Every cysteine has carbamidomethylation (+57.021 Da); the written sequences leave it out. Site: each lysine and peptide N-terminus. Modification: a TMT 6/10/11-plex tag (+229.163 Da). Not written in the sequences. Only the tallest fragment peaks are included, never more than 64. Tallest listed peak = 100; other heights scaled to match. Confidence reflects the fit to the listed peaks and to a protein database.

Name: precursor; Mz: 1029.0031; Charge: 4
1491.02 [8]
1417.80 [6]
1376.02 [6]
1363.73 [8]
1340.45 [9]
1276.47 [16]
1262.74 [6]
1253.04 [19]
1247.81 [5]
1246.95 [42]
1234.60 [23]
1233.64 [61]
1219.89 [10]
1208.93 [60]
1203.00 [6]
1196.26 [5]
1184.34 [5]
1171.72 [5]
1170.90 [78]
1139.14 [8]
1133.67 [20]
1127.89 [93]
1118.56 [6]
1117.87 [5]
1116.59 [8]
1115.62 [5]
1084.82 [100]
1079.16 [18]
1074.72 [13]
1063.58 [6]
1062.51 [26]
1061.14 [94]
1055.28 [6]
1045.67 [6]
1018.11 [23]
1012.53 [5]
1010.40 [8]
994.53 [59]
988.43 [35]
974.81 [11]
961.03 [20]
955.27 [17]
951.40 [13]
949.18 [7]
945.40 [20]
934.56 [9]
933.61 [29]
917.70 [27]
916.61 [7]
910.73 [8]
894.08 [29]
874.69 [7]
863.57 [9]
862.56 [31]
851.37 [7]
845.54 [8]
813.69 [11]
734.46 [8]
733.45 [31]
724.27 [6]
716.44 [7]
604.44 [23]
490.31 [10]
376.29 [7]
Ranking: {"DSASQGTGQGDPGPAAGHHAQPLALQATEAEAEENNK": "99%"}
PTMs: only the fixed ones; Calculated monoisotopic mass: 4111.9837 Da; Intensity explained: 79%; Bond coverage: 15 of 36; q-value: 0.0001; Measured neutral mass: 4111.983 Da; Order not fixed by the main ion series: D1-G10, P12-L23, E31-A32
Assignments:
y1	376.29
y2	490.31
y3	604.44
y4-NH3	716.44
y4	733.45
y4 isotope	734.46
b24^3+	813.69
y5-NH3	845.54
y5	862.56
y5 isotope	863.57
b26^3+	894.08
b27^3+	917.70
y6 or b8	933.61
b28^3+	951.40
y26^3+	961.03
b29^3+	994.53
y7-NH3	1045.67
y29^3+ or b31^3+	1061.14
y7	1062.51
y7 isotope	1063.58
b32^3+	1084.82
y8-H2O	1115.62
y8-NH3	1116.59
b10	1118.56
b22^2+ or b33^3+	1127.89
y8	1133.67
b34^3+	1170.90
b23^2+	1184.34
b35^3+	1208.93
b24^2+	1219.89
b11	1233.64
b11 isotope	1234.60
b36^3+	1246.95
y9	1262.74
b25^2+	1276.47
b26^2+	1340.45
b27^2+	1376.02
b29^2+	1491.02

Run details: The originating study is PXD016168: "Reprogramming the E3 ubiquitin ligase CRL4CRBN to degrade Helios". Sampled organism(s): Homo sapiens. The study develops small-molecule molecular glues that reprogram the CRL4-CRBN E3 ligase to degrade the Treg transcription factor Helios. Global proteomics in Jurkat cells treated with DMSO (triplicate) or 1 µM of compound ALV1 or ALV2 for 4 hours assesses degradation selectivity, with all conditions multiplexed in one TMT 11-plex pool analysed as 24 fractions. Recorded for this sample: run type: fraction series; strain: Jurkat; material: cells; health: T-cell acute lymphoblastic leukemia cell line; time: 4 hours; tmt channels: vehicle (DMSO) x3, ALV1 1 µM, ALV2 1 µM; fraction: 14. Enzyme used for proteolysis: trypsin. Fragmentation by CID; spectra measured on Orbitrap Fusion Lumos. Low-resolution MS/MS; allow 0.5 m/z on fragment masses.